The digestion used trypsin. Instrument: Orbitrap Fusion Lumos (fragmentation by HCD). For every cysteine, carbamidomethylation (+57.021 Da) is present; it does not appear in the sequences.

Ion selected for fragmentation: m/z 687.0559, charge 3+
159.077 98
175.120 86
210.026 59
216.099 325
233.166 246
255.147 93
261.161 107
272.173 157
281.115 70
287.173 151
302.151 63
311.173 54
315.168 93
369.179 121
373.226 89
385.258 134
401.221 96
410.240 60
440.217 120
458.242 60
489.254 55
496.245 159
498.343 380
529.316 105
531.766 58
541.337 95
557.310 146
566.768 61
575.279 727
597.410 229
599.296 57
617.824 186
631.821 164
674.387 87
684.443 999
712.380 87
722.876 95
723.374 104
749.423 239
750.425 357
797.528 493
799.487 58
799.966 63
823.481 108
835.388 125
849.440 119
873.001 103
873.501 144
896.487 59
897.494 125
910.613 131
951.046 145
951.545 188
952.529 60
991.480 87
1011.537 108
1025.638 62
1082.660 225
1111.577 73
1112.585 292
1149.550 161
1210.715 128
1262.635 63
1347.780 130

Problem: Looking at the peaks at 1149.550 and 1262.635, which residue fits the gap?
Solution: Subtraction gives 113.085, which matches the residue mass of leucine or isoleucine (L/I) (113.084).

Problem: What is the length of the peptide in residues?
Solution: The peptide has 19 residues.

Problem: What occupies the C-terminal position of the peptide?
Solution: R, that is, arginine.

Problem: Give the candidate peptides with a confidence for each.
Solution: SAGVFHLHQGDILSVIIPR
Reliability: 0.99
Could also be: n/a

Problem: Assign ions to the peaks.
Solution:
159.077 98 b2+
175.120 86 y1+
210.026 59 unknown
216.099 325 b3+
233.166 246 unknown
255.147 93 y2-NH3+
261.161 107 unknown
272.173 157 y2+
281.115 70 unknown
287.173 151 a4+
302.151 63 unknown
311.173 54 unknown
315.168 93 b4+
369.179 121 unknown
373.226 89 unknown
385.258 134 y3+
401.221 96 unknown
410.240 60 unknown
440.217 120 unknown
458.242 60 unknown
489.254 55 b9++
496.245 159 unknown
498.343 380 y4+
529.316 105 unknown
531.766 58 unknown
541.337 95 unknown
557.310 146 unknown
566.768 61 b11-NH3++
575.279 727 b11++
597.410 229 y5+
599.296 57 b6+
617.824 186 unknown
631.821 164 b12++
674.387 87 unknown
684.443 999 y6+
712.380 87 b7+
722.876 95 b14-H2O++
723.374 104 b14-H2O++ isotope
749.423 239 unknown
750.425 357 unknown
797.528 493 y7+
799.487 58 unknown
799.966 63 unknown
823.481 108 unknown
835.388 125 unknown
849.440 119 b8+
873.001 103 y15++
873.501 144 y15++ isotope
896.487 59 unknown
897.494 125 unknown
910.613 131 y8+
951.046 145 y17++
951.545 188 y17++ isotope
952.529 60 unknown
991.480 87 unknown
1011.537 108 unknown
1025.638 62 y9+
1082.660 225 y10+
1111.577 73 unknown
1112.585 292 unknown
1149.550 161 b11+
1210.715 128 y11+
1262.635 63 b12+
1347.780 130 y12+

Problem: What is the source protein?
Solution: Tumor necrosis factor ligand superfamily member 13 (TNFSF13, O75888), residues 213 to 231 (other genes whose proteins hold it: 1).

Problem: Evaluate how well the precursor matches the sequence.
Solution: The expected m/z is 687.0531, making the error +4.1 ppm.